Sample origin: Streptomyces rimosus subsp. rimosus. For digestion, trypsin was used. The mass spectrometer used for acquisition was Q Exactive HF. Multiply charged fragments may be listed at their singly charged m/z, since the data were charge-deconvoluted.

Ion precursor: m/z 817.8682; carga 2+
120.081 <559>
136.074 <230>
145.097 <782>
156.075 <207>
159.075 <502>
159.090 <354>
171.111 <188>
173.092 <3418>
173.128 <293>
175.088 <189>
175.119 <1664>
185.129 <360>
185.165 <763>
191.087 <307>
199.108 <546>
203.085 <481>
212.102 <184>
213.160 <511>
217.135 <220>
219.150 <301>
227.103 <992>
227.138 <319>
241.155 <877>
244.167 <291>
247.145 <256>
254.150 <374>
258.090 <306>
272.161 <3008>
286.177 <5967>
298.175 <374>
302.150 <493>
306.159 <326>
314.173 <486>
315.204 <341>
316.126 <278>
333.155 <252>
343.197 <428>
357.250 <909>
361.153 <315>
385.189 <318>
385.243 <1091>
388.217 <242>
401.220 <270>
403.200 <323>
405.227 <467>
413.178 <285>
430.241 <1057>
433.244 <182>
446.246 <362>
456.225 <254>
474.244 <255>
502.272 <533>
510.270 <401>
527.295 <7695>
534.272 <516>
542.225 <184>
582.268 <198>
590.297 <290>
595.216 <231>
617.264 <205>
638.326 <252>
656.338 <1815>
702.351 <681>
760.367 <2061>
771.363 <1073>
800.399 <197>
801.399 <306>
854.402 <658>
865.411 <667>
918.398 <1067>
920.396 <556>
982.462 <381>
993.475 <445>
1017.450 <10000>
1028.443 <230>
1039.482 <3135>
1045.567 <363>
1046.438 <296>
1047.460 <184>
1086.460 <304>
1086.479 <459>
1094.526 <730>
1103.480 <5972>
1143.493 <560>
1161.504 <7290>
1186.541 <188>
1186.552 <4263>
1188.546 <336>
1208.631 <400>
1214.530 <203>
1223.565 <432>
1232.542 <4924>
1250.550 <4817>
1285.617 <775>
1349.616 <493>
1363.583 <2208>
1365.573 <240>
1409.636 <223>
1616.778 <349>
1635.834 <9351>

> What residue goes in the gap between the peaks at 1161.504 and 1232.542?
The interval measures 71.038 and matches alanine (A), residue mass 71.037.

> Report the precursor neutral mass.
1633.722 Da, found by subtracting 1.00728 from the m/z and multiplying the difference by 2.

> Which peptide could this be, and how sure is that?
TGIMAGSPC(+57.02)PEEVMR
Confidence in the match: 0.99

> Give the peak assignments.
y1 at 175.119, y2 at 306.159, y3 at 405.227, y4 at 534.272, y6 at 760.367, y7 at 920.396, y8 at 1017.450, y10 at 1161.504, y11 at 1232.542, y12 at 1363.583, b2 at 159.075, b3 at 272.161, b4 at 403.200, b5 at 474.244, y9-H2O at 1086.479, y10-H2O at 1143.493, y11-H2O at 1214.530, b3-H2O at 254.150, b4-H2O at 385.189, b5-H2O at 456.225, a3 at 244.167, a5 at 446.246

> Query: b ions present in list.
b2, b3, b4 and b5.

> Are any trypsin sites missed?
No missed cleavages.

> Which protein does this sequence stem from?
Long-chain-fatty-acid--CoA ligase (fadD, A0ABY3YXM3), residues 322 to 336.